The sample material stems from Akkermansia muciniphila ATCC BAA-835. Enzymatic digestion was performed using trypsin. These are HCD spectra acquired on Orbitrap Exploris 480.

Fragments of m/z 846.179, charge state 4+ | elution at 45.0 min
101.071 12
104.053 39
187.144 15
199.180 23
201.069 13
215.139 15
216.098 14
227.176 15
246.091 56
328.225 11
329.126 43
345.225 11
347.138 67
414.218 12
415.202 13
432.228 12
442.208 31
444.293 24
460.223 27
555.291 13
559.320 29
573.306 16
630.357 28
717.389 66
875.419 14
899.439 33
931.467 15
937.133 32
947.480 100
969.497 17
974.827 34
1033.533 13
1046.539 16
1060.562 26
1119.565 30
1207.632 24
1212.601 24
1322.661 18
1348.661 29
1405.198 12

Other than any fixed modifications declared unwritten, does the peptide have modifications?
None to report.

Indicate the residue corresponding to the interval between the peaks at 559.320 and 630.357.
Gap 71.037: alanine (A), residue mass 71.037.

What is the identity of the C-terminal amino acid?
Residue: arginine (R).

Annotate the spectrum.
y3 345.225; y4 444.293; y5 559.320; y6 630.357; y7 717.389; y9 947.480; y10 1060.562; y11 1207.632; y12 1322.661; y19++ 1033.533; y21++ 1119.565; y22++ 1212.601; y25++ 1348.661; y25+++ 899.439; y26++ 1405.198; y26+++ 937.133; y27+++ 974.827; b2 246.091; b3 347.138; b4 460.223; b5 573.306; y8-NH3++ 415.202; b3-H2O 329.126; b4-H2O 442.208; b5-H2O 555.291; a4 432.228; int(TI-CO) 187.144; int(II-CO) 199.180; int(TI) 215.139; int(NT) 216.098; int(II) 227.176; int(TII) 328.225; Q immonium 101.071; M immonium 104.053

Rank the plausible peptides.
MNTIIIGSQWGDEGKGKMIDFLTESADVVAR
How sure: 0.99

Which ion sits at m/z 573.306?
m/z 573.306 corresponds to b5, i.e. the first 5 residues (MNTII), charge 1+.

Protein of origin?
Adenylosuccinate synthetase (purA, B2UPQ6), residues 1 to 31.

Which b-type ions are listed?
b2, b3, b4 and b5.

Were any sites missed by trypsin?
2 altogether: after K15 and K17.